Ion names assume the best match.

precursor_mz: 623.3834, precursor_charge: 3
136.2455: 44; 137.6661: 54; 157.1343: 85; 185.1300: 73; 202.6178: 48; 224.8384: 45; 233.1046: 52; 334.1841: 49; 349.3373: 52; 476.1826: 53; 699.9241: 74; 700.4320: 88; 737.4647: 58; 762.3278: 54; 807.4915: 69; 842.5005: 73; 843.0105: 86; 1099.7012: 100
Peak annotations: 157.1343 (a2); 185.1300 (b2); 699.9241 (y13²⁺); 700.4320 (y6); 842.5005 (y16²⁺); 1099.7012 (y10)
Candidates, best first:
1) ALATLAEVTGKLELIVAR [0.60]
Neutral mass: 1867.128 Da

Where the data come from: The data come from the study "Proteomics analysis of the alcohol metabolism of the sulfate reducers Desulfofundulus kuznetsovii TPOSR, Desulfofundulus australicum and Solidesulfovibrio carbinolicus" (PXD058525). Experimental condition: material: cells; genotype: wild type; treatment: electron donor: ethanol; dose: 20 mM; medium: sulfate basal medium with cobalt and vitamin B12; time: mid-exponential phase. The sample was digested using trypsin. How were the spectra acquired? On Orbitrap Exploris 480, using HCD.